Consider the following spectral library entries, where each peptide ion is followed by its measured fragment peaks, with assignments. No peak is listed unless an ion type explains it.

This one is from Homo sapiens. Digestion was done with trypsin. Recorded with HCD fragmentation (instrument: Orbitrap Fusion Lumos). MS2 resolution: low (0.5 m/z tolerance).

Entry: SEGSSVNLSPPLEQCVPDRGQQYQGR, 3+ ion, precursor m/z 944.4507
picco 175.16: 10 "y1"
picco 217.11: 9 "b2"
picco 256.14: 6 "b3-H2O"
picco 274.08: 22 "b3"
picco 361.21: 7 "b4"
picco 937.39: 9 "y16(2+)"
picco 941.45: 20 "b10-NH3"
picco 977.22: 9 "y17-H2O(2+)"
picco 986.10: 100 "y17(2+)"
picco 1020.74: 10 "y18-H2O(2+)"
picco 1029.65: 96 "y18(2+)"
picco 1085.58: 47 "y19(2+)"
picco 1134.29: 9 "y20-H2O(2+)"
picco 1143.24: 70 "y20(2+)"
picco 1192.86: 15 "y21(2+)"
picco 1300.54: 8 "b24(2+)"
Confidence in the match: 99%